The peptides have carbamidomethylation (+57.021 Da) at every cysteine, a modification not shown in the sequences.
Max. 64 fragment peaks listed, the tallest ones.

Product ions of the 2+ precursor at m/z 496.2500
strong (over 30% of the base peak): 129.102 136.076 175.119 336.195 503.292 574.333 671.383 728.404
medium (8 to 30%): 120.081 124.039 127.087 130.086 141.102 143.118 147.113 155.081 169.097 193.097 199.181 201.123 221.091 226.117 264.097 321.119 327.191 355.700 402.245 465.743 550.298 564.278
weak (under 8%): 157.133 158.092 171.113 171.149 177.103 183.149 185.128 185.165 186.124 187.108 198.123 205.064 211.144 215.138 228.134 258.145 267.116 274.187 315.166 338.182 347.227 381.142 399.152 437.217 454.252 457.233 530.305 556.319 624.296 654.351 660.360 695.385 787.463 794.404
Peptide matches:
- [+43.0058]-GYGPATQVR - 0.99
PTMs: carbamylation on the N-terminus; Calculated mass: 990.4883 Da; Cleavages seen: 7 of 8; Precursor neutral mass: 990.485 Da; Residues the ladder does not order: G1-Y2
Assignments:
y1 +R	175.119
y2 +V	274.187
y3 +Q	402.245
y4 +T	503.292
y5 +A	574.333
y6 +P	671.383
y6++	336.195
y7 +G	728.404
b2 +[+43.0058]-GY	264.097
b3 +G	321.119
y1-NH3	158.092
y5-H2O	556.319
y6-NH3	654.351
y6-H2O++	327.191
y7-H2O++	355.700
int(GP-CO)	127.087
int(PA-CO)	141.102
int(GP)	155.081
int(PA)	169.097
int(YG-CO)	193.097
int(YG)	221.091
int(GPA)	226.117
int(QV)	228.134
Imm-Y	136.076

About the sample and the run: The analysed material came from Homo sapiens. Conditions of this sample: run type: fraction series; strain: HEK293; material: cells; dose: 250 µg peptide; fraction: 05. Proteins were subjected to digestion with trypsin. Fragmentation | HCD.